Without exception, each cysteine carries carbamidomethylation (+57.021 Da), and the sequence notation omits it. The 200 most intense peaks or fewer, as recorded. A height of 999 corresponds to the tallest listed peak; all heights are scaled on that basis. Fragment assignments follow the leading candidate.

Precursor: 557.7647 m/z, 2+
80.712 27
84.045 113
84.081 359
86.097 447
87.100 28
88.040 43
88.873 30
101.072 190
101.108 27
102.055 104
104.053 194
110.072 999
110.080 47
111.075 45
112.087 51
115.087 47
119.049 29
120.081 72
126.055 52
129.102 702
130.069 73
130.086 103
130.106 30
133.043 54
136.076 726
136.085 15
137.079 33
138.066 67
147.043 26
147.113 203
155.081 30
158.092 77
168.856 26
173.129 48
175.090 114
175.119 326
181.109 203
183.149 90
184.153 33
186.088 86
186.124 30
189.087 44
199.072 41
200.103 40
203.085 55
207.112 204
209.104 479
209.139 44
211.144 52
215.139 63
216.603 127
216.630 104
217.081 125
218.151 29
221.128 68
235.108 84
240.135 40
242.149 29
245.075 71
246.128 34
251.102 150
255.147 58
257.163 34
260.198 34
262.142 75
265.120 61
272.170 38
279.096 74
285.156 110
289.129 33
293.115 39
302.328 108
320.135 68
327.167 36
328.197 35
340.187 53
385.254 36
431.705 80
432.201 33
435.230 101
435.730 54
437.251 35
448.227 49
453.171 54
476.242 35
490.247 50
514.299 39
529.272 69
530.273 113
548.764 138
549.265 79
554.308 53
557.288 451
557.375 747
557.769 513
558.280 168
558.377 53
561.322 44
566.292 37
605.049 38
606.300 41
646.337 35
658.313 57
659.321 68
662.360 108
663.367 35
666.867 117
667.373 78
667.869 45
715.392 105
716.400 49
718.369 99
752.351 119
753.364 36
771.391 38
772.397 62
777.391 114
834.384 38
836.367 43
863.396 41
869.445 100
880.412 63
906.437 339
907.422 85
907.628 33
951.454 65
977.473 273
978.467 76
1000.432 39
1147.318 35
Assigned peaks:
mz,ion
175.119,y1
448.227,y4
561.322,y5
662.360,y6
777.391,y7
906.437,y8
977.473,y9
209.104,b2
453.171,b4
158.092,y1-17
289.129,y2-17
320.135,b3-18
181.109,a2
548.764,prec-18^2
557.769,prec^2
84.045,Imm-E-18
86.097,Imm-L/I
88.040,Imm-D
102.055,Imm-E
104.053,Imm-M
110.072,Imm-H
112.087,Imm-R-17
87.100,Imm-L/I 13C
111.075,Imm-H 13C
549.265,prec-18^2 13C
663.367,y6 13C
Top candidate: HAEDTIAAMR
Probability: 90%
Lower-ranked matches: none in contention
Chemical formula: C45H75N15O16S; Mass error: -7.9 ppm; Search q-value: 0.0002; Protein: Chromosome segregation protein SMC/ coiled-coil protein (QR46_4675, A0A132NNJ6); Position in protein: 758-767; Measured neutral mass: 1113.515 Da

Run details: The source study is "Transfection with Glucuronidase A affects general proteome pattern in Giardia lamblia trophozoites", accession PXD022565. Taxonomy: Giardia duodenalis assemblage B. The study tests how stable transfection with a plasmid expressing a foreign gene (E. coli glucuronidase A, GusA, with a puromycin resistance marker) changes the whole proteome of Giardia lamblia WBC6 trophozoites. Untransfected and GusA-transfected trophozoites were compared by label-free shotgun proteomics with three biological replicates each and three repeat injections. Recorded for this sample: strain: WBC6; material: trophozoites; genotype: wild type (untransfected); medium: modified TYI-S-33. Proteolysis: trypsin. The peptide ions were fragmented by HCD; the mass spectrometer was Q Exactive HF.